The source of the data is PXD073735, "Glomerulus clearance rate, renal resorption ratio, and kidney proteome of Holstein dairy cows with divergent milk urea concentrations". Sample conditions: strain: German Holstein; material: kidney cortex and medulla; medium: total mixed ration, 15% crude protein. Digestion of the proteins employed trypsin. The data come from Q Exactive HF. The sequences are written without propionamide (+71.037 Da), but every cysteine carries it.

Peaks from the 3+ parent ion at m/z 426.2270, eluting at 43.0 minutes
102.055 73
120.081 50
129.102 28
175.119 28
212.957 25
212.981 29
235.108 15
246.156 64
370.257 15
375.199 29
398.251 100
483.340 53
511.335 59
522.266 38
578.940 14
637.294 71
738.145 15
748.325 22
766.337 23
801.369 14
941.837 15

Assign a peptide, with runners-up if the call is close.
RLQIEDFEAR
Match confidence: secure, 99%

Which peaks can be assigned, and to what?
398.251 is b3 | 102.055 is E immonium | 637.294 is y5 | 246.156 is y2 | 511.335 is b4 | 483.340 is a4 | 120.081 is F immonium | 522.266 is y4 | 375.199 is y3 | 175.119 is y1 | 766.337 is y6 | 748.325 is y6-H2O | 370.257 is a3

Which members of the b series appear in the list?
b3 and b4.